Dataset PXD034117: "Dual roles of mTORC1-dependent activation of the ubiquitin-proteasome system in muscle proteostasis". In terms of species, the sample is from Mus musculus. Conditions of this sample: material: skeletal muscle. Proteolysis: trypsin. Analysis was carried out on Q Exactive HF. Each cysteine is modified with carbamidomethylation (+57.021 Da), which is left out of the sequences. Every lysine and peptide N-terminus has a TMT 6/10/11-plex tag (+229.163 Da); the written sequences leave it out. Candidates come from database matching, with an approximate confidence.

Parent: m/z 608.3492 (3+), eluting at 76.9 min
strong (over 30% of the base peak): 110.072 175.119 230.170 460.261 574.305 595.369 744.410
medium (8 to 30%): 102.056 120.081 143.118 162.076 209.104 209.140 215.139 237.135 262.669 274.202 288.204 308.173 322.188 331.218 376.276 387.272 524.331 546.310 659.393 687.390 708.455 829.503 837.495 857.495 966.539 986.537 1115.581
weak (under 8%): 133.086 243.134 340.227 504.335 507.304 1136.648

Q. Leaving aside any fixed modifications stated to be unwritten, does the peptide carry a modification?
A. No, none.

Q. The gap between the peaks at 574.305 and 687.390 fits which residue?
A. Observed difference: 113.085. Matching residue: leucine or isoleucine (L/I). Residue mass: 113.084.

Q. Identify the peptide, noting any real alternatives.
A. TENLGLEELAHVLR
Confidence: high
Alternatives: none

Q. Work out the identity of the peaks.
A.
- 175.119: y1+ +R
- 288.204: y2+ +L
- 387.272: y3+ +V
- 524.331: y4+ +H
- 262.669: y4++
- 595.369: y5+ +A
- 708.455: y6+ +L
- 837.495: y7+ +E
- 966.539: y8+ +E
- 1136.648: y10+ +GL
- 331.218: b1+ +T
- 460.261: b2+ +E
- 574.305: b3+ +N
- 687.390: b4+ +L
- 744.410: b5+ +G
- 857.495: b6+ +L
- 986.537: b7+ +E
- 1115.581: b8+ +E
- 507.304: y4-NH3+
- 546.310: a3+
- 659.393: a4+
- 829.503: a6+
- 209.104: int(AH)
- 209.140: int(HV-CO)
- 215.139: int(LE-CO)
- 237.135: int(HV)
- 243.134: int(LE)
- 308.173: int(AHV)
- 322.188: int(LAH)
- 102.056: E immonium
- 110.072: H immonium
- 230.170: cleaved tag